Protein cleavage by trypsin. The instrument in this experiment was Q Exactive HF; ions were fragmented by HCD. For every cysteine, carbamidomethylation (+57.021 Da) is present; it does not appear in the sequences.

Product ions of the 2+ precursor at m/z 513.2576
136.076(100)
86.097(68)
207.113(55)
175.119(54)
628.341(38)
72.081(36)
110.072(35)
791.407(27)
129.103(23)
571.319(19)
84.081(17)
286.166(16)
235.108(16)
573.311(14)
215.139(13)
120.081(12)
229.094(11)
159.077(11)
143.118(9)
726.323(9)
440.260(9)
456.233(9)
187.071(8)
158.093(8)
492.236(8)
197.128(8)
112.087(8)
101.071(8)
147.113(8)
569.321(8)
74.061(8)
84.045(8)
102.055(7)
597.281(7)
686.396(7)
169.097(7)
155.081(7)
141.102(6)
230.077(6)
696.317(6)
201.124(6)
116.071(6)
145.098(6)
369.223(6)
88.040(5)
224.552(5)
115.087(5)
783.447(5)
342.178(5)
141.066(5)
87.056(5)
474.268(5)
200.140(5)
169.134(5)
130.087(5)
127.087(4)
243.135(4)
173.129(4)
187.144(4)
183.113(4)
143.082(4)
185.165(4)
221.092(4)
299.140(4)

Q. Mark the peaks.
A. 175.119 y1+, 474.268 y4+, 571.319 y5+, 286.166 y5++, 628.341 y6+, 791.407 y7+, 235.108 b2+, 158.093 y1-NH3+, 207.113 a2+, 127.087 int. GP-CO, 141.102 int. PA-CO, 155.081 int. GP, 169.097 int. PA, 221.092 int. YG, 86.097 Imm-L/I, 88.040 Imm-D, 112.087 Imm-R-NH3, 136.076 Imm-Y

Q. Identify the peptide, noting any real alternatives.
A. AYYGPALDR (99%)

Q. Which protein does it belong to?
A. FAD-binding oxidoreductase (OGH68_17030, A0ABY6I7X7), residues 495 to 503.

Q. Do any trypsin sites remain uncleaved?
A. Zero.

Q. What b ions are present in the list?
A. b2.